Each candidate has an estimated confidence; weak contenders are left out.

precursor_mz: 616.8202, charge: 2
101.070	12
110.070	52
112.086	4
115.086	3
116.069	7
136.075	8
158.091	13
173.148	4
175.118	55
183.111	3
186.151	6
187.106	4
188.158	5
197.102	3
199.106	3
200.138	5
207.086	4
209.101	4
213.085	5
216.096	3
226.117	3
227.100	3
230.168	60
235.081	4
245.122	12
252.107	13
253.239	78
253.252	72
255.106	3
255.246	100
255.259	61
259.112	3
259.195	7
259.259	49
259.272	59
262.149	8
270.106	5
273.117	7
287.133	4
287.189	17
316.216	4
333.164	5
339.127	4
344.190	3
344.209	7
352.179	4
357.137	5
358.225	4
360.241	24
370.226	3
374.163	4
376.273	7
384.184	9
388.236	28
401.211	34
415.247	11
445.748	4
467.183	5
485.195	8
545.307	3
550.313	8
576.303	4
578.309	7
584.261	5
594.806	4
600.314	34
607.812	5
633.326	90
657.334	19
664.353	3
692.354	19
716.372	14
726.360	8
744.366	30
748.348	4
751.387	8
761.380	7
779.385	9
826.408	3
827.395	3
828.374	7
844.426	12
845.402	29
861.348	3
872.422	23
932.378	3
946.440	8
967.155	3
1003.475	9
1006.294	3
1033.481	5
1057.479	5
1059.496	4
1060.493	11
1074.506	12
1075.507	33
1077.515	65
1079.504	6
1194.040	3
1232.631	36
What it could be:
  [TMT6plex]-GTPDGSQVSR (99%)
Mods: a TMT 6/10/11-plex tag on the N-terminus
Intensity explained: 40%
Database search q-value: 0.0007
Measured neutral mass: 1231.626 Da
Residues the ladder does not order: none
Annotated peaks: 633.326: y6 | 230.168: whole tag | 175.118: y1 | 1232.631: parent | 600.314: b4 | 744.366: b6 | 845.402: y8 | 388.236: b2 | 360.241: a2 | 872.422: b7 | 657.334: b5 | 287.189: b1 | 716.372: a6 | 158.091: y1-NH3 | 844.426: a7 | 245.122: y2-NH3 | 101.070: imm(Q) | 726.360: b6-H2O | 262.149: y2 | 485.195: int PDGSQ | 828.374: y8-NH3 | 259.195: a1 | 273.117: int GSQ | 584.261: int PDGSQV | 270.106: int PDG | 607.812: parent-H2O++ | 357.137: int PDGS | 748.348: y7 | 576.303: y5 | 112.086: imm(R-NH3) | 255.106: int GSQ-H2O | 344.190: y3-NH3 | 827.395: y8-H2O | 370.226: b2-H2O

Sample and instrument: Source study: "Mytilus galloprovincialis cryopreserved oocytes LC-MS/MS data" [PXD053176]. The sample derives from Mytilus galloprovincialis. The sample: material: oocytes; multiplexed conditions: seawater control, DMSO 1.5 M, ethylene glycol 1.5 M, each cryoprotectant with flash freezing or monitored slow freezing; fraction: 1. Proteins were digested with trypsin. Run on LTQ Orbitrap Elite.